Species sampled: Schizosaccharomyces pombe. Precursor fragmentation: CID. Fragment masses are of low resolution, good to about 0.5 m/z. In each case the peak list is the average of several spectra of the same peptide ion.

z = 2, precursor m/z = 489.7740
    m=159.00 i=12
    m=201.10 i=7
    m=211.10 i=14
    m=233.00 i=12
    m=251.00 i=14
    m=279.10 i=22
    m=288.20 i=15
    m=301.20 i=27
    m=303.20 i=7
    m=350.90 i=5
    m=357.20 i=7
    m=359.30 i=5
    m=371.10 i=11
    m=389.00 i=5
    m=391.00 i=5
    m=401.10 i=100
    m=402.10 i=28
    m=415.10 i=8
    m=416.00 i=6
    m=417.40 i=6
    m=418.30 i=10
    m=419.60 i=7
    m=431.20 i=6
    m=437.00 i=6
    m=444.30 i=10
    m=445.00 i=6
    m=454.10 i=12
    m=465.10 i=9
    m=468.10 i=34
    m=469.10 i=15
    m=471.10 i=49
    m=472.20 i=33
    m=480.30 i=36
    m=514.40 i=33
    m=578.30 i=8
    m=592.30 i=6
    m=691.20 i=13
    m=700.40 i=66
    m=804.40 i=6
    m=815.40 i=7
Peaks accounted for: 288.20 y2 +LR; 401.10 y3 +L; 514.40 y4 +L; 700.40 y5 +W; 350.90 y5²⁺; 815.40 y6 +D; 279.10 b2 +YD; 465.10 b3 +W; 578.30 b4 +L; 691.20 b5 +L; 804.40 b6 +L; 251.00 a2; 437.00 a3; 480.30 precursor-H2O²⁺; 159.00 imm(W); 402.10 y3 isotope
Putative peptide: YDWLLLR
Chance of being right: 99%
Other contenders: nothing close
Mods: none | Elemental formula: C48H71N11O11 | Calculated monoisotopic mass: 977.5335 Da | Backbone bonds with an ion: 6 of 6 | From protein: GPI ethanolamine phosphate transferase 1 (its8, Q8WZK2) | Order taken from the database: none